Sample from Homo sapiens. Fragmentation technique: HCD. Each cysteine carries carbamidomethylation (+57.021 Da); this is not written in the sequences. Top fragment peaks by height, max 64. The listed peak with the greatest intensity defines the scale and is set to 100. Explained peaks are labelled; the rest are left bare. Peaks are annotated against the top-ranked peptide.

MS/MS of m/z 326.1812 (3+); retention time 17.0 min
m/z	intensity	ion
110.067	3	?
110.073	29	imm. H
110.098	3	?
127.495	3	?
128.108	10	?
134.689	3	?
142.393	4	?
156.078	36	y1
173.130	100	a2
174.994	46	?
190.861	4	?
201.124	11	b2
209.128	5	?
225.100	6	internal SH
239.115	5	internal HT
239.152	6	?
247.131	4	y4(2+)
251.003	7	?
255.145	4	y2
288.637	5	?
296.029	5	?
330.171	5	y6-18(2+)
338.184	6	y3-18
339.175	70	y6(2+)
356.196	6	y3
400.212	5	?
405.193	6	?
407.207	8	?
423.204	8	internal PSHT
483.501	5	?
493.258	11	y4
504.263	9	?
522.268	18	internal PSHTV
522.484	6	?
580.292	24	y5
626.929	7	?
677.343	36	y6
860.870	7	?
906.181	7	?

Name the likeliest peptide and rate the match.
1) VTVPSHTVH | 0.99

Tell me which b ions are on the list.
b2.

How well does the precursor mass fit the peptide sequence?
Using the theoretical m/z of 326.1785, one obtains an error of +8.2 ppm.

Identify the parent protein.
HEPACAM family member 2 (HEPACAM2, A8MVW5), residues 34 to 42.